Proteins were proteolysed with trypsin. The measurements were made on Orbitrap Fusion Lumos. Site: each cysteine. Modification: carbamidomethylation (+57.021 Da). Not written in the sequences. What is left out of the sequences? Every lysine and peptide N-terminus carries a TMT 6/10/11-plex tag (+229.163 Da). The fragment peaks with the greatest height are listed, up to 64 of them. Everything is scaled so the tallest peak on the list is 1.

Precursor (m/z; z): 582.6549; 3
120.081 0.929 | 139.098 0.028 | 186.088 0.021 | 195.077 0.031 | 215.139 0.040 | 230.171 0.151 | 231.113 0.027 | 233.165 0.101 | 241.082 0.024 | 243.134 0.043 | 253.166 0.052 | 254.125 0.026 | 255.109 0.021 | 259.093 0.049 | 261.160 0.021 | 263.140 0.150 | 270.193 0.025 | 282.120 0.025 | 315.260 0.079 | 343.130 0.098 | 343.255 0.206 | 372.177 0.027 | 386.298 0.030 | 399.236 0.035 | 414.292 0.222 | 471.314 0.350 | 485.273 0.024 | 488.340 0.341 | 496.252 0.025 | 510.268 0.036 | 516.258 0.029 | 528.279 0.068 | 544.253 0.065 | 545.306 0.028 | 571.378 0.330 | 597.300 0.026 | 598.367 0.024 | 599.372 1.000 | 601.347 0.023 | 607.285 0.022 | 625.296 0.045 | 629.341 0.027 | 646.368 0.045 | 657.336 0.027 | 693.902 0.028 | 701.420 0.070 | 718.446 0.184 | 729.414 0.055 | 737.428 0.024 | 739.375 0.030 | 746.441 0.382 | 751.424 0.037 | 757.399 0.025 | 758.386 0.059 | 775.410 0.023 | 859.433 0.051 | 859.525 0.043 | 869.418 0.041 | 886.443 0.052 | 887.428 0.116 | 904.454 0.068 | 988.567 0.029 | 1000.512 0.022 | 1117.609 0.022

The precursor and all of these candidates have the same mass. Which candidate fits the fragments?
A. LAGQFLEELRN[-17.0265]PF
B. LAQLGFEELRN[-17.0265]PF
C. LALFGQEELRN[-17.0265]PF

A, sequence LAGQFLEELRN[-17.0265]PF. Compare the matched b and y ions: 15 for A, 11 for B and 11 for C.

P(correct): 0.90
Assigned peaks:
y2 +PF 263.14
y4 +RN[-17.0265] 516.26
y5 +L 629.34
y6 +E 758.39
y7 +E 887.43
y8 +L 1000.51
b1 +L 343.26
b2 +A 414.29
b3 +G 471.31
b4 +Q 599.37
b5 +F 746.44
b6 +L 859.53
b7 +E 988.57
b8 +E 1117.61
b10²⁺ +LR 693.90
y3-NH3 343.13
y7-H2O 869.42
b5-NH3 729.41
a1 315.26
a2 386.30
a4 571.38
a5 718.45
int(GQ) 186.09
int(N[-17.0265]P) 195.08
int(LE-CO) 215.14
int(FL-CO) 233.17
int(EE-H2O) 241.08
int(LE) 243.13
int(RN[-17.0265]) 254.13
int(EE) 259.09
int(FL) 261.16
int(LR) 270.19
int(LEE) 372.18
int(ELR) 399.24
int(ELRN[-17.0265]) 496.25
int(EELR) 528.28
Imm-F 120.08
cleaved tag 230.17